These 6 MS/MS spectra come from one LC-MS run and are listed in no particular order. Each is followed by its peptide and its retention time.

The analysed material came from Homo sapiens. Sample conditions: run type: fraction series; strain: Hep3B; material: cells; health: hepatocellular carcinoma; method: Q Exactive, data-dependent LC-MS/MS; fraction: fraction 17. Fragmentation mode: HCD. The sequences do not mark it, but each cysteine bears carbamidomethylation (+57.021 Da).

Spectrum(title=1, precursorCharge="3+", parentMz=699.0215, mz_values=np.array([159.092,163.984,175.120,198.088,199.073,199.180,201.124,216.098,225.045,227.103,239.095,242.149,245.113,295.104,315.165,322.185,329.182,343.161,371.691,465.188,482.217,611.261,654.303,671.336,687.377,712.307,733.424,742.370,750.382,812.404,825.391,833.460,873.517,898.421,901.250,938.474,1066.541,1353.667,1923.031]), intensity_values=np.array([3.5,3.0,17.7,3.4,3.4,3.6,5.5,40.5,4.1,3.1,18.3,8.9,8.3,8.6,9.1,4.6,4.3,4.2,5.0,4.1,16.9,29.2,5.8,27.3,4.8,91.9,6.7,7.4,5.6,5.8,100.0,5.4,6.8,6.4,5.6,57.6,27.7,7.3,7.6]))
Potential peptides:
* SQVENLASSLQLITECFR | 99%
Explained peaks: y1 175.120, b2-H2O 198.088, b2-NH3 199.073, internal SL 201.124, b2 216.098, internal LQ 242.149, b3 315.165, y2 322.185, internal SLQ 329.182, internal VEN 343.161, y3-NH3 465.188, y3 482.217, y4 611.261, b6-NH3 654.303, b6 671.336, y5 712.307, b7 742.370, y6 825.391, b9-H2O 898.421, y7 938.474, y8 1066.541, y11 1353.667
tR = 54.3 min

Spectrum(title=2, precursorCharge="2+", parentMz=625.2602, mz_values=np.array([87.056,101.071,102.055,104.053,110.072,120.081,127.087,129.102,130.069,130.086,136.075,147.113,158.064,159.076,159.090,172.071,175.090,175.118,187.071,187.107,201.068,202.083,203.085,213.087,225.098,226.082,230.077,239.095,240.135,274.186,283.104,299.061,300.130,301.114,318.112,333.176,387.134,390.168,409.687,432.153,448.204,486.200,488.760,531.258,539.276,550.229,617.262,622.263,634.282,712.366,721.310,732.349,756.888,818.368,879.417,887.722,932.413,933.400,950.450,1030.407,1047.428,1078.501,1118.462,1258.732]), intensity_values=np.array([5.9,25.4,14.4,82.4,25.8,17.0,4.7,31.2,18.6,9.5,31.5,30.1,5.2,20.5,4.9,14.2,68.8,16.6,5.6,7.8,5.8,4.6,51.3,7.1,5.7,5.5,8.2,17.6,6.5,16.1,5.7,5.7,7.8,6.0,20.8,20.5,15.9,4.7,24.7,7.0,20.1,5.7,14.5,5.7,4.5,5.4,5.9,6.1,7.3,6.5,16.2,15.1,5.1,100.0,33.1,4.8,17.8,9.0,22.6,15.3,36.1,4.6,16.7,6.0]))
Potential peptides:
* MADNPSWDGEK | 99%
Explained peaks: imm N 87.056, imm E 102.055, imm M 104.053, y1-H2O 129.102, y1-NH3 130.086, y1 147.113, internal AD-CO 159.076, imm W 159.090, a2 175.090, internal AD 187.071, internal DN-CO 202.083, b2 203.085, internal DN 230.077, internal ADN 301.114, b3 318.112, y3 333.176, y7^2+ 409.687, b4 432.153, y4 448.204, internal PSWD 486.200, y5-NH3 617.262, y5 634.282, y6 721.310, y7 818.368, y8 932.413, y9-NH3 1030.407, y9 1047.428
tR = 18.8 min

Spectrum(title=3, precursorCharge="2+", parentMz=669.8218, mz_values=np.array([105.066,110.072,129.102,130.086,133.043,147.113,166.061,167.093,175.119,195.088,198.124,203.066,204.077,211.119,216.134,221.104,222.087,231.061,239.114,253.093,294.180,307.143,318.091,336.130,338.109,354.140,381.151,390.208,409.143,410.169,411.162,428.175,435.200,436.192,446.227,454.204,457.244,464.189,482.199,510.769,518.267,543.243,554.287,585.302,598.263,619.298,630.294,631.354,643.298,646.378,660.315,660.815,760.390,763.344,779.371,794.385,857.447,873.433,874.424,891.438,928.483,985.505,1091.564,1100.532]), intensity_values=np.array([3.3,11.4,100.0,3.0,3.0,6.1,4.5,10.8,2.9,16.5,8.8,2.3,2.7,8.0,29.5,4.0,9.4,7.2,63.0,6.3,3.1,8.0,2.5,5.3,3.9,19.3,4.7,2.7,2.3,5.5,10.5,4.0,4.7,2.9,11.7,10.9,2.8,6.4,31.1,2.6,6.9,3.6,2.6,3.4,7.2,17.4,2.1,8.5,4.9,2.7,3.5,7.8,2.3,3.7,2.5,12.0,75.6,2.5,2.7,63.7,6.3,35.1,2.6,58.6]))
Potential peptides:
* THDGAPELGAGGTR | 99%
Explained peaks: imm H 110.072, y1 175.119, a2 211.119, b2-H2O 221.104, b2 239.114, internal HD 253.093, b3-H2O 336.130, b3 354.140, internal HDGA 381.151, y4 390.208, b4 411.162, a5 454.204, b5-H2O 464.189, b5 482.199, y6 518.267, y13^2+ 619.298, y7 631.354, prec-H2O^2+ 660.815, y8 760.390, y9 857.447, y10 928.483, y11 985.505, y12 1100.532
tR = 13.6 min

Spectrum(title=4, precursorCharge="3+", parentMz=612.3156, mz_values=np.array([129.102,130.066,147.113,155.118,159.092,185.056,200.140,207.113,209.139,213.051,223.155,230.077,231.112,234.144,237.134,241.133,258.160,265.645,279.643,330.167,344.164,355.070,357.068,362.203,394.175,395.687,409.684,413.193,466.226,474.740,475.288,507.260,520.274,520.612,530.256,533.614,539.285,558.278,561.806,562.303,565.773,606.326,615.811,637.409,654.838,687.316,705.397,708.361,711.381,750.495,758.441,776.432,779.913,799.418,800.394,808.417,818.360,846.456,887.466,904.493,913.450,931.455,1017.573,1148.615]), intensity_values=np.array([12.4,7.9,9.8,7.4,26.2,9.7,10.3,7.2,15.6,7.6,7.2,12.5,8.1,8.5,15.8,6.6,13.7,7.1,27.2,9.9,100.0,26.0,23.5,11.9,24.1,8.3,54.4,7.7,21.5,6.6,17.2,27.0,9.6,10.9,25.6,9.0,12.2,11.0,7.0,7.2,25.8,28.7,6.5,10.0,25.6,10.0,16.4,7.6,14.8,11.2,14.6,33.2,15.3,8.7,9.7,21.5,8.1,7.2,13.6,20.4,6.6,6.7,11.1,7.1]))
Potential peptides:
* HVSPHEMLQAVVLCSK | 99%
Explained peaks: y1-H2O 129.102, y1 147.113, a2 209.139, y2 234.144, b2 237.134, b5^2+ 279.643, b6^2+ 344.164, y3 394.175, b7^2+ 409.684, b8^2+ 466.226, y4 507.260, b9^2+ 530.256, b5 558.278, b10^2+ 565.773, y5 606.326, b6 687.316, y6 705.397, y7 776.432, b7 818.360, y8-NH3 887.466, y8 904.493, y9 1017.573, y10 1148.615
tR = 30.6 min

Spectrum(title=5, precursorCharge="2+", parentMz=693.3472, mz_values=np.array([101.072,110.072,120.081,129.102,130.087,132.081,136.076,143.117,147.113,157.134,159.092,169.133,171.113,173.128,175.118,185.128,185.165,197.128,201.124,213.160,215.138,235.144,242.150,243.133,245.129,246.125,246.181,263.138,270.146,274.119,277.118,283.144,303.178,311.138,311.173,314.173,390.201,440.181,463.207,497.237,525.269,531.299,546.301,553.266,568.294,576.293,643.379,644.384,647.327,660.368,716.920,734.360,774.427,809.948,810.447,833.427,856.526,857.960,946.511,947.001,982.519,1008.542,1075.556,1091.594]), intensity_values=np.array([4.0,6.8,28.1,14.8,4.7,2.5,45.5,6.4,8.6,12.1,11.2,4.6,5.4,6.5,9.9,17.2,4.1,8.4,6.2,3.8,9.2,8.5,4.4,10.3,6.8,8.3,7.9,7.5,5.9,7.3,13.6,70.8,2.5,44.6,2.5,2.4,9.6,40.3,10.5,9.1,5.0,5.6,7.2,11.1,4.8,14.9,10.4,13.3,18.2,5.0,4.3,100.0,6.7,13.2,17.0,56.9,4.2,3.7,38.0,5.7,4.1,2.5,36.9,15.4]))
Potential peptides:
* YFELVSALCQR | 99%
Explained peaks: imm Q 101.072, imm F 120.081, imm Y 136.076, internal AL-CO 157.134, y1 175.118, internal AL 185.128, internal LV-CO 185.165, internal LV 213.160, internal EL-CO 215.138, internal EL 243.133, internal FE 277.118, a2 283.144, y2 303.178, b2 311.138, internal FEL 390.201, b3 440.181, y3 463.207, a4 525.269, b4 553.266, y4 576.293, y5 647.327, y6 734.360, y7 833.427, y8 946.511, y9 1075.556
tR = 39.9 min

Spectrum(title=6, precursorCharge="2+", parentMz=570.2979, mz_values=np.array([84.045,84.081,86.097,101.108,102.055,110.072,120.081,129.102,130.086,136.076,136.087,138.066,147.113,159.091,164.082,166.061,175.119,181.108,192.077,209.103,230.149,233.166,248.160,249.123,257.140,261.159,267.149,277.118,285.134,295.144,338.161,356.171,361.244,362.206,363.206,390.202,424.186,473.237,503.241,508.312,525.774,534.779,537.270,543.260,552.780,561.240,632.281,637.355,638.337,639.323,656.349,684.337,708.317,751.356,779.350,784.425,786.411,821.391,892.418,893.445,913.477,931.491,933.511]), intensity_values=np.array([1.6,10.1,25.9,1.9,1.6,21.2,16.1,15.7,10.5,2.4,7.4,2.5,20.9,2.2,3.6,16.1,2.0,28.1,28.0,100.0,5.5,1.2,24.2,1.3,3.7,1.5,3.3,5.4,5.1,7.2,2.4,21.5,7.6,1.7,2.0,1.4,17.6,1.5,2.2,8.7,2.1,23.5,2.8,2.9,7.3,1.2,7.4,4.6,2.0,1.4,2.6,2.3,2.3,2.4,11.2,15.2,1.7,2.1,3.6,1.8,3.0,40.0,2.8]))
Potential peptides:
* AHFFEFLTK | 99%
Explained peaks: imm E-H2O 84.045, imm K-NH3 84.081, imm L/I 86.097, imm K 101.108, imm E 102.055, imm H 110.072, imm F 120.081, y1-H2O 129.102, y1-NH3 130.086, y1 147.113, a2 181.108, b2 209.103, y2-H2O 230.149, internal FL-CO 233.166, y2 248.160, internal FE-CO 249.123, internal HF-CO 257.140, internal FL 261.159, internal FF-CO 267.149, internal FE 277.118, internal HF 285.134, internal FF 295.144, b3-H2O 338.161, b3 356.171, y3 361.244, internal FLT 362.206, internal EFL 390.202, internal FFE 424.186, b4 503.241, y4 508.312, y8-H2O^2+ 525.774, y8^2+ 534.779, internal FEFL 537.270, b5 632.281, y5 637.355, a6 751.356, b6 779.350, y6 784.425, y7-H2O 913.477, y7 931.491
tR = 36.2 min